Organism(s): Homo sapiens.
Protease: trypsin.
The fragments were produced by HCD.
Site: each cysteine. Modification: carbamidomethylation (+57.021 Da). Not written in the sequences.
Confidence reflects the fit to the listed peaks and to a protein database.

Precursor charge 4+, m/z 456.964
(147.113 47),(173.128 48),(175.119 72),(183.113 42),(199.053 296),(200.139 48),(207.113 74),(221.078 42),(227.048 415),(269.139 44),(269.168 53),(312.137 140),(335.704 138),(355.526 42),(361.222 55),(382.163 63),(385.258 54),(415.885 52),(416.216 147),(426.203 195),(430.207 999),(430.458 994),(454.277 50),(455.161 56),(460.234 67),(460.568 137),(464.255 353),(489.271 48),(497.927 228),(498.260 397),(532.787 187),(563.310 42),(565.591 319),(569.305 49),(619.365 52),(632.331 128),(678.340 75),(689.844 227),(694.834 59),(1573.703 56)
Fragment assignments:
* 175.119 = y1
* 385.258 = y3
* 335.704 = y5²⁺
* 464.255 = y7²⁺
* 532.787 = y8²⁺
* 355.526 = y8³⁺
* 632.331 = y10²⁺
* 689.844 = y11²⁺
* 460.234 = y11³⁺
* 497.927 = y12³⁺
* 498.260 = y12³⁺ 13C
Possible sequences:
1. (+42.01)-CMIDQAHQEERPIR	very likely
PTMs: acetylation on the N-terminus | Elemental formula: C74H121N25O25S2 | Explained intensity: 29% | From protein: Eukaryotic translation initiation factor 3 subunit K (EIF3K, Q9UBQ5) | Protein positions: 87-100 | Taxon: Homo sapiens | Measured neutral mass: 1823.827 Da | Order taken from the database: C1-M2, Q5-A6, Q8-E9, E10-R11, P12-I13